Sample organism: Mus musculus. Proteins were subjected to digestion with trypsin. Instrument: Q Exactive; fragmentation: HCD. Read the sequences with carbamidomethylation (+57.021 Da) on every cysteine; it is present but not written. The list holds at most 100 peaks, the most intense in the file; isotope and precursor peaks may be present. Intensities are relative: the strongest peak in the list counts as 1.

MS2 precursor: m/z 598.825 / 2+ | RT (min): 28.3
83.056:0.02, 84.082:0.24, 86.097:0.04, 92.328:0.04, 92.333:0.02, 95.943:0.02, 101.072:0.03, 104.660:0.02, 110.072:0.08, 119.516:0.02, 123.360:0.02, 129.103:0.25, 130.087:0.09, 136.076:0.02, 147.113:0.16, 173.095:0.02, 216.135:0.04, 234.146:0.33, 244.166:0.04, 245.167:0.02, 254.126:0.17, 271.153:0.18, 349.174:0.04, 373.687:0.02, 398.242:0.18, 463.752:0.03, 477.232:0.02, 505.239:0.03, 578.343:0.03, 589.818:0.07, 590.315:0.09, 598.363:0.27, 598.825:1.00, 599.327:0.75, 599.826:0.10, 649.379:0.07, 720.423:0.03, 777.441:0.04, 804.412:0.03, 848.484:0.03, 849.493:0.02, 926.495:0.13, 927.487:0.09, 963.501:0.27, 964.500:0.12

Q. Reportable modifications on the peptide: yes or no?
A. Yes: deamidation on N10.

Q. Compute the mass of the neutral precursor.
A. Neutral mass: 1195.635 Da; formula: (m/z − 1.00728) × 2.

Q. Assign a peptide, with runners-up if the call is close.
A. NRPPLAAGAN[Deamidated]SK
Conf.: 0.99

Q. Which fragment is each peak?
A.
m/z 147.113: y1
m/z 234.146: y2
m/z 349.174: y3
m/z 477.232: y5
m/z 926.495: y10
m/z 463.752: y10 2+
m/z 271.153: b2
m/z 578.343: b5
m/z 649.379: b6
m/z 720.423: b7
m/z 777.441: b8
m/z 848.484: b9
m/z 963.501: b10
m/z 129.103: y1-H2O
m/z 130.087: y1-NH3
m/z 216.135: y2-H2O
m/z 254.126: b2-NH3
m/z 589.818: precursor-H2O 2+
m/z 590.315: precursor-NH3 2+
m/z 598.825: precursor 2+
m/z 84.082: immonium K-NH3
m/z 86.097: immonium L/I
m/z 599.327: precursor 2+ isotope
m/z 599.826: precursor 2+ 2nd isotope
m/z 849.493: b9 isotope
m/z 964.500: b10 isotope